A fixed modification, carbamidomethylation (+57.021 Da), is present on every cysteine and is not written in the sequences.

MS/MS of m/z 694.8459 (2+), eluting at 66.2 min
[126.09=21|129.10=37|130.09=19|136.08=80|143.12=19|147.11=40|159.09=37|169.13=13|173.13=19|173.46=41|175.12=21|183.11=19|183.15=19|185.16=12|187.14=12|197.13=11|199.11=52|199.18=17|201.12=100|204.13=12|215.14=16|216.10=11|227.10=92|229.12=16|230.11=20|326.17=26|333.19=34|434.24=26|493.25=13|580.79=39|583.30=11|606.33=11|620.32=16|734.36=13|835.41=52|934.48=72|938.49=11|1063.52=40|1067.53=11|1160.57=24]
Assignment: DLPEVTNWTWK, probability 99%
Modified residues: none | Calculated monoisotopic mass: 1387.6772 Da | Error: +0.0 ppm | Matched intensity: 64% | Bonds covered: 9 of 10 | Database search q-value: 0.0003 | Neutral mass: 1387.677 Da
Matched peaks:
| m/z | ion |
|---|---|
| 201.12 | a2 |
| 227.10 | internal PE |
| 934.48 | y7 |
| 199.11 | internal PE-CO |
| 835.41 | y6 |
| 147.11 | y1 |
| 1063.52 | y8 |
| 580.79 | y9^2 |
| 129.10 | y1-H2O |
| 159.09 | imm W |
| 333.19 | y2 |
| 326.17 | b3 |
| 434.24 | y3 |
| 1160.57 | y9 |
| 130.09 | y1-NH3 |
| 620.32 | y4 |
| 229.12 | b2 |
| 734.36 | y5 |
| 216.10 | internal TN |

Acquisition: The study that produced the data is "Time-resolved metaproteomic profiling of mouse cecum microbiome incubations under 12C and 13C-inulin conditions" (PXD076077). The proteins had been digested by trypsin. Precursors were fragmented using HCD; instrument: Orbitrap Fusion.